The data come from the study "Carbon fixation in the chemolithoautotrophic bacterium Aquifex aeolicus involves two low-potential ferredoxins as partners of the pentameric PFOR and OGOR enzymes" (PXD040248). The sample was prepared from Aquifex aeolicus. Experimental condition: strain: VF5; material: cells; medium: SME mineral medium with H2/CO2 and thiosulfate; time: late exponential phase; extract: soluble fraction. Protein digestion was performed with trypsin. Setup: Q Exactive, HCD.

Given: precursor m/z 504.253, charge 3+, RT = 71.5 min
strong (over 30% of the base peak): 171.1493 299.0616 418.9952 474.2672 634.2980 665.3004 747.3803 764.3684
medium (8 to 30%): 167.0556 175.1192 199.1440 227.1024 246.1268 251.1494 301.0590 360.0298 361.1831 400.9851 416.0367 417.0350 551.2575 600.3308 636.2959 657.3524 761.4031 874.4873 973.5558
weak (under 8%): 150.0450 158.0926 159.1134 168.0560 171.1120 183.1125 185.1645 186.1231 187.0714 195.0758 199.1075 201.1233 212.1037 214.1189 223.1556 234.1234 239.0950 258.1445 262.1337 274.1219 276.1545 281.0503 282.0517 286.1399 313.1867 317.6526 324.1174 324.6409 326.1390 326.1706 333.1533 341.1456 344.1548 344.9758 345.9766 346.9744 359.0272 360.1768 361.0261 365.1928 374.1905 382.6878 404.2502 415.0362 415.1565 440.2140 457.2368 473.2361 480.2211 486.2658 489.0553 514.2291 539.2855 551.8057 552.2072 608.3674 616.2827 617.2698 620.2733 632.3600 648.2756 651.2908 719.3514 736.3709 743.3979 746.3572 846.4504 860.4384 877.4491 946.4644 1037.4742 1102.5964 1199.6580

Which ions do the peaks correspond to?
175.1192 y1 +R; 361.1831 y3 +GE; 474.2672 y4 +L; 634.2980 y5 +C(cam); 317.6526 y5(2+); 747.3803 y6 +L; 374.1905 y6(2+); 846.4504 y7 +V; 251.1494 b2 +LH; 365.1928 b3 +N; 480.2211 b4 +D; 551.2575 b5 +A; 665.3004 b6 +N; 333.1533 b6(2+); 764.3684 b7 +V; 382.6878 b7(2+); 877.4491 b8 +L; 1037.4742 b9 +C(cam); 158.0926 y1-NH3; 344.1548 y3-NH3; 457.2368 y4-NH3; 616.2827 y5-H2O; 617.2698 y5-NH3; 648.2756 b6-NH3; 324.6409 b6-NH3(2+); 746.3572 b7-H2O; 223.1556 a2; 736.3709 a7; 171.1120 int. LG; 186.1231 int. NV-CO; 187.0714 int. DA; 214.1189 int. NV; 246.1268 int. LC(cam)-CO; 274.1219 int. LC(cam); 415.1565 int. NDAN

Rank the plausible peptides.
LHNDANVLC(cam)LGER (very strong)
Another precursor seems to contribute: VVNPEVIEEVKEK/3 at m/z 504.62, with 199.1440 b2; 276.1545 y2; 313.1867 b3; 404.2502 y3; 539.2855 b5; 632.3600 y5; 761.4031 y6; 874.4873 y7; 973.5558 y8; 1102.5964 y9; 1199.6580 y10